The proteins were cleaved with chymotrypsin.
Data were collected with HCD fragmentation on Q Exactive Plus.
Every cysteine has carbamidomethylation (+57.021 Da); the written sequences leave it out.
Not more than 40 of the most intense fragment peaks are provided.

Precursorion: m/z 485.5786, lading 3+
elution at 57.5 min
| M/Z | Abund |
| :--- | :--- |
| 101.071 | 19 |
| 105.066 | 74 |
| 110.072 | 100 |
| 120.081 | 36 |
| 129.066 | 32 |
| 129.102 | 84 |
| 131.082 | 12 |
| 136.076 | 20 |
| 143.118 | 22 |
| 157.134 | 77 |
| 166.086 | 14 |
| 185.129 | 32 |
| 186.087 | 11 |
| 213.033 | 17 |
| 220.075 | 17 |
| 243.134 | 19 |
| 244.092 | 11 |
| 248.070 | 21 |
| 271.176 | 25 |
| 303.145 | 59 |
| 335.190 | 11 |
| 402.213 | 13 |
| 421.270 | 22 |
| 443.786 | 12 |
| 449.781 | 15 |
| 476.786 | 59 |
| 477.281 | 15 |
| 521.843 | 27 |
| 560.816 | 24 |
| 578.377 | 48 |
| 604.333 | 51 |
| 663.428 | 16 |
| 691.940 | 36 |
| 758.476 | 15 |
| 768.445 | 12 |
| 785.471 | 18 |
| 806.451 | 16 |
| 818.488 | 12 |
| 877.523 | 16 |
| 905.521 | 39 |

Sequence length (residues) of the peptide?
13 residues.

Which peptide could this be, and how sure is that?
SCSPRPTPAVVHF (99%)

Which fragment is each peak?
110.072 (imm(H)) | 120.081 (imm(F)) | 166.086 (y1) | 220.075 (a2) | 248.070 (b2) | 303.145 (y2) | 335.190 (y6^2+) | 402.213 (y3) | 560.816 (y10^2+) | 604.333 (y11^2+)

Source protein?
Tensin-2 (TNS2, Q63HR2), residues 1304 to 1316.